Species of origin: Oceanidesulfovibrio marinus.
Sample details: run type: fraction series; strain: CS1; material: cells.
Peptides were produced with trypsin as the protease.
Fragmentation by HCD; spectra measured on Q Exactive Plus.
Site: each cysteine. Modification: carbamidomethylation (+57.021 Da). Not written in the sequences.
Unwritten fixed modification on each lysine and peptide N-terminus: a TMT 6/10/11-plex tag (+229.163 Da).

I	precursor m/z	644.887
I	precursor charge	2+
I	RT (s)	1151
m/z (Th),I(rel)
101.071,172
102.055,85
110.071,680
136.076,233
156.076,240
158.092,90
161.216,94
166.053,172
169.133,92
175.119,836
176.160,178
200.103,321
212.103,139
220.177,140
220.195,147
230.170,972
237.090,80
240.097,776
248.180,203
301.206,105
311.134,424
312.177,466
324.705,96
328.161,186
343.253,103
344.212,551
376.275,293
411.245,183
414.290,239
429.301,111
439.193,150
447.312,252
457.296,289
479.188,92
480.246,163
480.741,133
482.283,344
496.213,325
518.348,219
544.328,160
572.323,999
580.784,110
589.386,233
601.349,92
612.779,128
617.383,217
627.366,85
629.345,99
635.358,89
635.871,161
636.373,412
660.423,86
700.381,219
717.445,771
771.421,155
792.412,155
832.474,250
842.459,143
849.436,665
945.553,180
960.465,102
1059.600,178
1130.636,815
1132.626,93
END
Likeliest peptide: NLDGAAAKA
P(correct): 99%
Formula: C50[13C]8H99N13[15N]2O17
Intensity explained: 38%
Bonds covered: 7 of 8
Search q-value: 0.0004
Order not fixed by the main ion series: K8-A9
Labelled peaks: 447.312 y2 | 518.348 y3 | 589.386 y4 | 660.423 y5 | 717.445 y6 | 832.474 y7 | 945.553 y8 | 344.212 b1 | 457.296 b2 | 572.323 b3 | 629.345 b4 | 700.381 b5 | 771.421 b6 | 842.459 b7 | 429.301 a2 | 544.328 a3 | 601.349 a4 | 636.373 precursor-NH3^2 | 200.103 internal GAA | 230.170 cleaved tag